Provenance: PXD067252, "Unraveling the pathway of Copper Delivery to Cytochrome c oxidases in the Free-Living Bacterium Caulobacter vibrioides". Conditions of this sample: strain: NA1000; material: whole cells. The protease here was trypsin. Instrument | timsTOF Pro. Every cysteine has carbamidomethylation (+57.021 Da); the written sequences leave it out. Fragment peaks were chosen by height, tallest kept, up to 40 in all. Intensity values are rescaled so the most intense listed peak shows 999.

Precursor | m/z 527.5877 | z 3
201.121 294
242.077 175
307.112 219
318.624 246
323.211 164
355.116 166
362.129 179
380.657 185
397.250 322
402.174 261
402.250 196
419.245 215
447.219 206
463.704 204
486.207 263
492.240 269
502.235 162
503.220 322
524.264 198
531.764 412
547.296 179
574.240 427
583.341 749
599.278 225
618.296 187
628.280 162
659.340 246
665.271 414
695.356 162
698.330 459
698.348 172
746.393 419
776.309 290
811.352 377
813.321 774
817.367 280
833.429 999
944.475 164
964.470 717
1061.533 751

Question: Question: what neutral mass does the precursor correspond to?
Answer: 1579.741 Da = 3 × (m/z − 1.00728).

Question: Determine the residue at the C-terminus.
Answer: The residue is lysine (K).

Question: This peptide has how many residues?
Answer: The peptide has 13 residues.

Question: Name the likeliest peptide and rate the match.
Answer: FGDSIPMSYWHLK
Confidence in the match: very strong
Next best: -

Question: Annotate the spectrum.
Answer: 397.25 = y3, 502.24 = b5-18, 574.24 = int. SYWH, 583.34 = y4, 599.28 = b6-18, 665.27 = int. PMSYW, 746.39 = y5, 817.37 = b8-18, 833.43 = y6, 964.47 = y7, 1061.53 = y8

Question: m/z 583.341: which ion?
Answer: m/z 583.341 is identified as y4, representing the last 4 residues (WHLK), charge 1+.

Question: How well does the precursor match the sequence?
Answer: Calculated m/z 527.5904 implies an error of -5.1 ppm.

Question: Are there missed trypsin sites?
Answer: The peptide contains none.